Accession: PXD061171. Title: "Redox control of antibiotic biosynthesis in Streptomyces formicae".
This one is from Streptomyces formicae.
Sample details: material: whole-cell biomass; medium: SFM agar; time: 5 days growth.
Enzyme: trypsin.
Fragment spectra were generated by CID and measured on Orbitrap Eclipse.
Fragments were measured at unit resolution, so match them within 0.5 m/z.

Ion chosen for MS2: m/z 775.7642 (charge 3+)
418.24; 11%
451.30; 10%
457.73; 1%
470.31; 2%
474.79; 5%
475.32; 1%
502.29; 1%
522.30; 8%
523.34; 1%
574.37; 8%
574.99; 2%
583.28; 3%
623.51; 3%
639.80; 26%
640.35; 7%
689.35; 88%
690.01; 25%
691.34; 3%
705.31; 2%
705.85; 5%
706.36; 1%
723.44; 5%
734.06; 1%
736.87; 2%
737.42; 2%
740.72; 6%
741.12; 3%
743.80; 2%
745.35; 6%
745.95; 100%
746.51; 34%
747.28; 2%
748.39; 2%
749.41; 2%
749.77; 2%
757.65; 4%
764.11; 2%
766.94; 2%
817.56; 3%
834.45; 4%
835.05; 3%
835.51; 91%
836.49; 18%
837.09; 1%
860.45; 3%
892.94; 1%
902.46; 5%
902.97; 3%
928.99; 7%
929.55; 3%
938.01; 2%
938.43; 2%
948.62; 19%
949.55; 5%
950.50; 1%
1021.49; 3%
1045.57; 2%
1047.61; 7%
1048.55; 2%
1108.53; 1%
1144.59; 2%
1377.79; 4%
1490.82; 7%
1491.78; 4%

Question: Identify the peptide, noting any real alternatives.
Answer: [TMTpro]-DAEQTTASGLVIPDTAK[TMTpro], probability 99%

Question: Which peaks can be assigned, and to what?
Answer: y5++ at 418.24 | y1 at 451.30 | y6++ at 474.79 | y2 at 522.30 | y2 iso1 at 523.34 | b9-H2O++ at 574.37 | b9++ at 583.28 | y3 at 623.51 | b10++ at 639.80 | b11++ at 689.35 | b12++ at 745.95 | y5-H2O at 817.56 | y5 at 835.51 | y5 iso1 at 836.49 | b15++ at 902.46 | b16-H2O++ at 928.99 | b16++ at 938.01 | y6 at 948.62 | y6 iso1 at 949.55 | b7 at 1021.49 | y7 at 1047.61 | y7 iso1 at 1048.55 | b8 at 1108.53 | b11 at 1377.79 | b12 at 1490.82 | b12 iso1 at 1491.78

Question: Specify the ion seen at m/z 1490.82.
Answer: m/z: 1490.82 | Ion: b12 | Description: the first 12 residues (DAEQTTASGLVI), charge 1+

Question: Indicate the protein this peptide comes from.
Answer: Co-chaperonin GroES (groES, A0A291QE72), residues 23 to 39.

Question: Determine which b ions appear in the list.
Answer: b7, b8, b9, b10, b11, b12, b15 and b16.